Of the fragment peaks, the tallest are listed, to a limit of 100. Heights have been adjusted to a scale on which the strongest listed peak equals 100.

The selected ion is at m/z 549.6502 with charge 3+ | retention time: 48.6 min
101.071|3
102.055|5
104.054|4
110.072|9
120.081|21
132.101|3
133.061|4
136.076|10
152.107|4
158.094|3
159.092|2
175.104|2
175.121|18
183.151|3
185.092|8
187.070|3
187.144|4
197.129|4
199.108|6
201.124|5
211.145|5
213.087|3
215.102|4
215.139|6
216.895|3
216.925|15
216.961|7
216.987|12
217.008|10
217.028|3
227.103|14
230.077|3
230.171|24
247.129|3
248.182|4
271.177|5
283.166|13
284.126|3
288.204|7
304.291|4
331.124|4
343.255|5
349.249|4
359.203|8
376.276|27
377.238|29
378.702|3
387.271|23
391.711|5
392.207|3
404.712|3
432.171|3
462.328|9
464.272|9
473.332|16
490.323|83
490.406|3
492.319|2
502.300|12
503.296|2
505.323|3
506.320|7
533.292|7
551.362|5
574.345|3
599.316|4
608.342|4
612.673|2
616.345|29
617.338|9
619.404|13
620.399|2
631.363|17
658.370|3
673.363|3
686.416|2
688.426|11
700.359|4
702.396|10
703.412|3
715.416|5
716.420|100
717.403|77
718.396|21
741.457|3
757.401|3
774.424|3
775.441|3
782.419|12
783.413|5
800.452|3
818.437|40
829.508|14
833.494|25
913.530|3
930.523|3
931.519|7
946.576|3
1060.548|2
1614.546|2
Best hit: (tmt)-FIPEITTNDVLR, probability 99%
PTMs: a TMT 6/10/11-plex tag on the N-terminus
Formula: C72[13C]4H124N17[15N]O22
Calculated mass: 1645.9242 Da
Matched intensity: 60%
Cleavages seen: 11 of 11
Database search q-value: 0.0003
Protein: L-2-hydroxyglutarate dehydrogenase, mitochondrial (L2hgdh, D3ZVS2)
Location: 396-407
Taxon: Rattus norvegicus
Measured neutral mass: 1645.929 Da
What each peak is: 102.055 [imm. E], 120.081 [imm. F], 158.094 [y1-NH3], 175.121 [y1], 183.151 [int. IP-CO], 187.144 [int. IT-CO], 197.129 [int. IT-H2O], 199.108 [int. PE-CO], 211.145 [int. IP], 215.102 [int. DV], 215.139 [int. IT], 227.103 [int. PE], 230.077 [int. ND], 230.171 [tag ion], 271.177 [y2-NH3], 288.204 [y2], 331.124 [int. TND], 349.249 [a1], 359.203 [y6²⁺], 377.238 [b1], 387.271 [y3], 432.171 [int. TTND], 462.328 [a2], 490.323 [b2], 502.300 [y4], 599.316 [y5-NH3], 616.345 [y5], 688.426 [a4], 700.359 [y6-NH3], 716.420 [b4], 717.403 [y6], 818.437 [y7], 829.508 [b5], 931.519 [y8], 1060.548 [y9]

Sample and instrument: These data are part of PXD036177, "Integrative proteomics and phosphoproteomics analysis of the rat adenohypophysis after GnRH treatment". Material from Rattus norvegicus was analysed. The sample: material: adenohypophysis; multiplexed conditions: negative control and GnRH (gonadorelin) treated. Peptides were produced with trypsin as the protease. MS2 spectra: HCD, acquired on Q Exactive HF.